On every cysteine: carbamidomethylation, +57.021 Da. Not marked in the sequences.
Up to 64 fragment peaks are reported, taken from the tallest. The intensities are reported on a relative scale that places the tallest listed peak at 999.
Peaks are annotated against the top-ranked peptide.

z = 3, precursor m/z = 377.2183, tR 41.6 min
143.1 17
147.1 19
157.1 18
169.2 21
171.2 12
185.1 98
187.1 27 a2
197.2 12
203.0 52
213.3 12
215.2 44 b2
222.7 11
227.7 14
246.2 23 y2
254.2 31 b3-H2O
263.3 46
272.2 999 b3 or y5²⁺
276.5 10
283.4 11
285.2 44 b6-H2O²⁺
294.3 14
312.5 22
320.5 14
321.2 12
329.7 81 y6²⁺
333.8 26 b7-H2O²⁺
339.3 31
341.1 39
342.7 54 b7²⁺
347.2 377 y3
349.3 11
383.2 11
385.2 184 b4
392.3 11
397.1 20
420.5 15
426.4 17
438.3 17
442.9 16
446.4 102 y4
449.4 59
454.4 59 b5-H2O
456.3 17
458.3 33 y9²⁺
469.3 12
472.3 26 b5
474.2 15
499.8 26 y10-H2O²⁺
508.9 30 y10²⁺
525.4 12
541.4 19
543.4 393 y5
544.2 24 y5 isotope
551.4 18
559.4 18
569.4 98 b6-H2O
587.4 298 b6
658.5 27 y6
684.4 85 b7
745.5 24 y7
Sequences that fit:
  LTGISDPVTVK [very strong, 99%]
Molecular formula: C50H88N12O17
Precursor error: -5.3 ppm
Intensity explained: 80%
Observed mass: 1128.633 Da

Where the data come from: The study covers Mus musculus and Rattus norvegicus. The proteins had been digested by trypsin. Fragmentation was carried out by CID. Fragment m/z values are accurate only to about 0.5.